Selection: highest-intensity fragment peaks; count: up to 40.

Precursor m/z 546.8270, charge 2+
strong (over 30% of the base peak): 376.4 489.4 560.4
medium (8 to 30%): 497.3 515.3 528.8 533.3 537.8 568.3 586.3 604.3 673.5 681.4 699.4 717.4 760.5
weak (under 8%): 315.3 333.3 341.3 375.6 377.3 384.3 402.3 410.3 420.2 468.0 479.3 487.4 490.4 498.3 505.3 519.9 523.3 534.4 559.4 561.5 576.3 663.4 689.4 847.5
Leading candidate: TGSSSIAIK[+229.1629] - 99%
Chemical formula: C44[13C]4H86N11[15N]O16
Precursor mass error: +0.5 ppm
Explained intensity: 82%
Bonds covered: 7 of 8
Source protein: Histone H1/5 (PAPYR_8707, A0ABQ8UA44)
Observed mass: 1091.639 Da
Order not shown by the fragments: T1-G2
Peak annotations:
| m/z | ion |
|---|---|
| 376.4 | y1 |
| 489.4 | y2 |
| 560.4 | y3 |
| 673.5 | y4 |
| 760.5 | y5 |
| 847.5 | y6 |
| 468.0 | y7²⁺ |
| 420.2 | b5 |
| 533.3 | b6 |
| 604.3 | b7 |
| 717.4 | b8 |
| 315.3 | b4-H2O |
| 402.3 | b5-H2O |
| 515.3 | b6-H2O |
| 586.3 | b7-H2O |
| 699.4 | b8-H2O |
| 505.3 | a6 |
| 537.8 | precursor-H2O²⁺ |
| 377.3 | y1 M+1 |
| 490.4 | y2 M+1 |
| 534.4 | b6 M+1 |
| 561.5 | y3 M+1 |

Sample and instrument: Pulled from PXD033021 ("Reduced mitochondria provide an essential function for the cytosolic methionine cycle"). The origin of the sample is Paratrimastix pyriformis. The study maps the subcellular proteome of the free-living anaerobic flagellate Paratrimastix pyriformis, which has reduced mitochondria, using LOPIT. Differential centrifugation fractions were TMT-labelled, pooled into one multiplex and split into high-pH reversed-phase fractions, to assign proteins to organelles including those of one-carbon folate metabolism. Conditions of this sample: material: cells; tmt channels: differential centrifugation subcellular fractions (LOPIT). Peptides were produced with trypsin as the protease. Instrument and fragmentation method: Orbitrap Fusion, CID. MS2 resolution: low (0.5 m/z tolerance).